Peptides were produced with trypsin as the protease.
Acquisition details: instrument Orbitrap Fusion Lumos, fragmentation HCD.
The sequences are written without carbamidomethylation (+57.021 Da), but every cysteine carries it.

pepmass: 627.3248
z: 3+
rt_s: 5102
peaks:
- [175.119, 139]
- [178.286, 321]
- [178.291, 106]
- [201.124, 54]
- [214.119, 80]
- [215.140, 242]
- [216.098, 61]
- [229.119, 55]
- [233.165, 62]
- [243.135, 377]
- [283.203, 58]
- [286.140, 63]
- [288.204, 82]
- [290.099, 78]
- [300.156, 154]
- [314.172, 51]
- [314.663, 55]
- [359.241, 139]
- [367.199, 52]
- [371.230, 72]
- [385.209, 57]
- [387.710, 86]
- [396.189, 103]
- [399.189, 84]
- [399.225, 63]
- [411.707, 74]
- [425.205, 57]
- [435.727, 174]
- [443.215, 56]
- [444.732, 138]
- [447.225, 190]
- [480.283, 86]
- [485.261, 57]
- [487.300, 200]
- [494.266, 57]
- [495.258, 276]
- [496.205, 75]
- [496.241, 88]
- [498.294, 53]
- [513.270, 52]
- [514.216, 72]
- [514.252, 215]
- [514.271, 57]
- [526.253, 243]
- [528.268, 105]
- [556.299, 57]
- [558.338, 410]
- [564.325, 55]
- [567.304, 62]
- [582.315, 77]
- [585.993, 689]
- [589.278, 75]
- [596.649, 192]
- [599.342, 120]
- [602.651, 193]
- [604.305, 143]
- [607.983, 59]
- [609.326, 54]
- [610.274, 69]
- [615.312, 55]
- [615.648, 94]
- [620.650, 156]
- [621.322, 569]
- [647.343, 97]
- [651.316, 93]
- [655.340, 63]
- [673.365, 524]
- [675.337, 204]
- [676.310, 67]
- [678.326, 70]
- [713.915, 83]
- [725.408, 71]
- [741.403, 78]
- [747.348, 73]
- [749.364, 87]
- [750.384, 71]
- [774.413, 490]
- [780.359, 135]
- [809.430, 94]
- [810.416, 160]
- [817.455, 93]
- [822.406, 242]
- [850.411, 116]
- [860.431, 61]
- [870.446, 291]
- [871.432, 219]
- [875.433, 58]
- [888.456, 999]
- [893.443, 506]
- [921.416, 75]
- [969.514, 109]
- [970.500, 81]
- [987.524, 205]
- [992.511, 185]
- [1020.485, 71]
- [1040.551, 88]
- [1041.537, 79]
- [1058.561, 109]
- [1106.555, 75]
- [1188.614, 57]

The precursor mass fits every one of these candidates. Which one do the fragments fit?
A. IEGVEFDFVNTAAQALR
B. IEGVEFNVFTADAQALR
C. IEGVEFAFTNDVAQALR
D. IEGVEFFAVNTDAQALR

D

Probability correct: 99%
Labelled peaks: 888.456 (y8+); 621.322 (p-H2O+++); 673.365 (y6+); 893.443 (b8+); 774.413 (y7+); 558.338 (y5+); 243.135 (b2+); 870.446 (y8-H2O+); 215.140 (a2+); 822.406 (b7+); 871.432 (y8-NH3+); 987.524 (y9+); 675.337 (b6+); 487.300 (y4+); 992.511 (b9+); 435.727 (y8-H2O++); 810.416 (y15-H2O++); 300.156 (b3+); 175.119 (y1+); 359.241 (y3+); 444.732 (y8++); 969.514 (y9-H2O+); 1058.561 (y10+); 528.268 (b5+); 647.343 (a6+); 1040.551 (y10-H2O+); 387.710 (y7++); 288.204 (y2+); 970.500 (y9-NH3+); 214.119 (int(VN)); 1041.537 (y10-NH3+); 1106.555 (b10+); 371.230 (a4+); 286.140 (int(EGV)); 399.225 (b4+); 216.098 (int(NT)); 875.433 (b8-H2O+); 1188.614 (y11-NH3+); 485.261 (y9-H2O++); 494.266 (y9++); 229.119 (int(VE)); 201.124 (int(VE-CO))